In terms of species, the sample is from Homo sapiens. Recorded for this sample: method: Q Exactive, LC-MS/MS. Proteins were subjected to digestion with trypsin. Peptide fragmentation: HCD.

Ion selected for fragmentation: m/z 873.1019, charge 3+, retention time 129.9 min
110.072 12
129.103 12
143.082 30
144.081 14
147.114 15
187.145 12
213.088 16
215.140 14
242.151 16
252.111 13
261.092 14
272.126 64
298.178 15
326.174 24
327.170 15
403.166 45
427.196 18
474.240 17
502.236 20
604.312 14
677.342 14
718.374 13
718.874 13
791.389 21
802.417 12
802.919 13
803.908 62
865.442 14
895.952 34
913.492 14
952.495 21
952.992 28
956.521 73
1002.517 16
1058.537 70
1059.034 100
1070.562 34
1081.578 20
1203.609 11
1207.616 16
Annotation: y21^2+ M+1 1059.034 | y21^2+ 1058.537 | b3 272.126 | y16^2+ 803.908 | b4 403.166 | y18^2+ 895.952 | b2 143.082 | y19^2+ M+1 952.992 | internal-PDL 326.174 | y19^2+ 952.495 | b5 502.236 | y11 1081.578 | a5 474.240 | y1 147.114 | internal-APAS 327.170 | internal-LPS 298.178 | y9 913.492 | y1-H2O 129.103
Proposed peptides:
* AAEMVPDLPSPPMEAPAPASNPSGRK (prob. 90%)
PTMs: none | Chemical formula: C112H181N31O37S2 | Error: +6.2 ppm | Matched intensity: 61% | Organism: Homo sapiens